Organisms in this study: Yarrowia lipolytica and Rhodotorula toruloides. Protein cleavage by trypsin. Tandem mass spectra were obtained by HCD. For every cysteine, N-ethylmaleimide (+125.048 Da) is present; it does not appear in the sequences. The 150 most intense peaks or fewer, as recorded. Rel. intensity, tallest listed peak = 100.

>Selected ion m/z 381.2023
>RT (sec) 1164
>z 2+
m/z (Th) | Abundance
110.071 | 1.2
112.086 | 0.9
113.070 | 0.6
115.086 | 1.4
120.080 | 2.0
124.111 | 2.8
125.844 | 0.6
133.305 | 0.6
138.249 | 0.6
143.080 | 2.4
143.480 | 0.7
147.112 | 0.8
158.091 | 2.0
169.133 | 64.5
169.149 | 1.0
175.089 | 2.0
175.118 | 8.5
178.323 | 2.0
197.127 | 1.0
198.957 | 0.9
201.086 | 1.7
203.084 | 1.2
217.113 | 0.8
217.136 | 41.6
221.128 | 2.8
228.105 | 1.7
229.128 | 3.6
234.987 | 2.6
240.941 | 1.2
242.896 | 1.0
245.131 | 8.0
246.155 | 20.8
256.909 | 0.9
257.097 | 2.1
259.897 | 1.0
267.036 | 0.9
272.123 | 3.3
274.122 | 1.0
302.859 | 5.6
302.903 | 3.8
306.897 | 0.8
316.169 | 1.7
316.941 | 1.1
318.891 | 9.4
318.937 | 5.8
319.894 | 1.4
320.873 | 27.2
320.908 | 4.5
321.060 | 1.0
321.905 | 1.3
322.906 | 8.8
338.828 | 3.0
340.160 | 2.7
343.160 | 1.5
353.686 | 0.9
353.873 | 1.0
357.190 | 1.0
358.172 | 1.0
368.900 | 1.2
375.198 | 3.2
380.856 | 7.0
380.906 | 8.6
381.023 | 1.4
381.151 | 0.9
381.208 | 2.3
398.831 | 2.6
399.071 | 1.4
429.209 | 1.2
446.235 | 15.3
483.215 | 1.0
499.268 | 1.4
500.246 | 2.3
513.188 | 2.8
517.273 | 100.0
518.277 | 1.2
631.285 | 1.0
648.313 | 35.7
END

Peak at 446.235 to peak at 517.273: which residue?
The peaks are 71.038 apart, matching alanine (A) with residue mass 71.037.

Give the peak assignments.
175.118 = y1 +R, 246.155 = y2 +A, 375.198 = y3 +E, 446.235 = y4 +A, 517.273 = y5 +A, 648.313 = y6 +M, 245.131 = b2 +LM, 316.169 = b3 +A, 158.091 = y1-NH3, 229.128 = y2-NH3, 357.190 = y3-H2O, 358.172 = y3-NH3, 429.209 = y4-NH3, 500.246 = y5-NH3, 631.285 = y6-NH3, 217.136 = a2, 115.086 = int AA-CO, 143.080 = int AA, 175.089 = int MA-CO, 201.086 = int AE, 203.084 = int MA, 272.123 = int AAE, 274.122 = int MAA, 343.160 = int AAEA, 112.086 = Imm-R-NH3, 518.277 = y5 isotope

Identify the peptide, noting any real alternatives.
LMAAEAR
ID confidence: firm

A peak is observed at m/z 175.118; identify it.
The peak at m/z 175.118 belongs to y1, i.e. the last residue (R), charge 1+.

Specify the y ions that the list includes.
y1, y2, y3, y4, y5 and y6.